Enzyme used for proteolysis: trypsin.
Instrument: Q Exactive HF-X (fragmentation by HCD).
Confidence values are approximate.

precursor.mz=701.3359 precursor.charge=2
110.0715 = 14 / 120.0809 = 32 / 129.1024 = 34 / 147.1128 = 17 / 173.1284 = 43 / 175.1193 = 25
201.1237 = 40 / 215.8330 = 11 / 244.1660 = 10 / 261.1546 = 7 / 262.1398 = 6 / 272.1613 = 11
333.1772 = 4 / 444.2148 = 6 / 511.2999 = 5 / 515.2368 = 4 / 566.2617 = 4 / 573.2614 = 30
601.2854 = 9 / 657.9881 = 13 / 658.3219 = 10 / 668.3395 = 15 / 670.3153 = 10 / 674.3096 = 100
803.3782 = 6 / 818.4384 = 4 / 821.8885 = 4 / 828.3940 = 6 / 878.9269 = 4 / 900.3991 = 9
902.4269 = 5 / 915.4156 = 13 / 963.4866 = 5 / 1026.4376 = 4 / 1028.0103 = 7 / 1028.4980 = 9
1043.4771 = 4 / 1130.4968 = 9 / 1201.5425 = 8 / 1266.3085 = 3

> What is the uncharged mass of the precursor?
1400.657 Da [(m/z − 1.00728) × 2].

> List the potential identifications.
SLASQSSDDHLNK, probability 0.99

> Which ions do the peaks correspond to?
| m/z | ion |
|---|---|
| 110.07 | imm H |
| 129.10 | y1-H2O |
| 147.11 | y1 |
| 173.13 | a2 |
| 201.12 | b2 |
| 244.17 | a3 |
| 261.15 | y2 |
| 272.16 | b3 |
| 511.30 | y4 |
| 601.29 | y11++ |
| 828.39 | y7 |
| 915.42 | y8 |
| 1026.44 | y9-NH3 |
| 1043.48 | y9 |
| 1130.50 | y10 |
| 1201.54 | y11 |

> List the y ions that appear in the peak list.
y1, y2, y4, y7, y8, y9, y10 and y11.

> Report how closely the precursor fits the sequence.
The m/z calculates to 701.3339, so the error is +2.9 ppm.